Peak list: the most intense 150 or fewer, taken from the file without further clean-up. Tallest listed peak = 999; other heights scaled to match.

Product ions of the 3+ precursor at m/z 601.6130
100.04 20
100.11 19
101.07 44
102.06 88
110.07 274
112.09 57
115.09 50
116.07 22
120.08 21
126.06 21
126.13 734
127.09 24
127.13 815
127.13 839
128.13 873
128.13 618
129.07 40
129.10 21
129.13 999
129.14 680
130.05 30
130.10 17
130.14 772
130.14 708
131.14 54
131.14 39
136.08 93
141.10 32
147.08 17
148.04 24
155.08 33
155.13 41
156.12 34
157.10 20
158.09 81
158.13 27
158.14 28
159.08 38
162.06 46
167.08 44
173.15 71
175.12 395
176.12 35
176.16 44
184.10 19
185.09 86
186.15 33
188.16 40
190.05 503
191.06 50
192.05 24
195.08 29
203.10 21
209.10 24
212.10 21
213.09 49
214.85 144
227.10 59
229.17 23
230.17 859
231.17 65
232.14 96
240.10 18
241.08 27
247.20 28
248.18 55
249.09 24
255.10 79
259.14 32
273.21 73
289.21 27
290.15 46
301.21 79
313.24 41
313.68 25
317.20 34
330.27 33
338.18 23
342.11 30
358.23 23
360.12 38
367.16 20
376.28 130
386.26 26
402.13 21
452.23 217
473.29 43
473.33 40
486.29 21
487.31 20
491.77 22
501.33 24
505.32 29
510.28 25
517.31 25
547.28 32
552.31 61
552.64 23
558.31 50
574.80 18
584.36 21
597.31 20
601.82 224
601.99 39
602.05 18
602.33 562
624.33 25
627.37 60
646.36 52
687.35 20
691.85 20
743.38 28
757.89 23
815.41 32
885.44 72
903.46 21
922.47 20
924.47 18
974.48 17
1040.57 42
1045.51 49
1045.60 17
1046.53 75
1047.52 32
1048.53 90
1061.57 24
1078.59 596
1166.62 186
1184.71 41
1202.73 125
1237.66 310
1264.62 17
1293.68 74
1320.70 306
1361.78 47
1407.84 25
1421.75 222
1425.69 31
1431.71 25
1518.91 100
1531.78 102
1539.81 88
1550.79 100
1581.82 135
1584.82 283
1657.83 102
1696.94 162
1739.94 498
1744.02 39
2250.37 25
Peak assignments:
mz,ion
129.13,tag reporter
128.13,tag reporter
230.17,intact tag
127.13,tag reporter
127.13,tag reporter
130.14,tag reporter
126.13,tag reporter
130.14,tag reporter
129.14,tag reporter
128.13,tag reporter
1078.59,y(7)
190.05,b(1)
175.12,y(1)
452.23,y(3)
136.08,immonium Y
102.06,immonium E
158.09,y(1)-NH3
255.10,b(2)-CH4SO
231.17,intact tag+i
627.37,internal PGK[TMT6plex]D
112.09,immonium R-NH3
131.14,tag reporter
191.06,b(1)+i
162.06,a(1)
131.14,tag reporter
176.12,y(1)+i
1061.57,y(7)-NH3
338.18,y(2)
402.13,b(3)-H2O
574.80,y(8)-NH3^2
Sequences that fit:
1. [Acetyl]-M[Oxidation]ETM[Oxidation]ASPGK[TMT6plex]DNYR	90%
Mods: acetylation on the N-terminus, oxidation on M1, oxidation on M4 and a TMT 6/10/11-plex tag on K9
Calculated mass: 1801.8178 Da
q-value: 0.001
Protein match: Importin subunit alpha-7 (KPNA6, O60684)
Species: Homo sapiens
Residues the ladder does not order: E2-S6, P7-D10

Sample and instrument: The sample material stems from Homo sapiens. Recorded for this sample: strain: iPSC line with NKX2-1 GFP and SFTPC tdTomato reporters; material: iPSC-derived alveolar epithelial type 2 cells; genotype: doxycycline-inducible KRAS G12D in AAVS1; extract: whole proteome; tmt mix: doxycycline vs vehicle. The protease here was trypsin. Mass spectrometer: Q Exactive HF-X. Charge deconvolution was applied to those fragments whose charge was readable.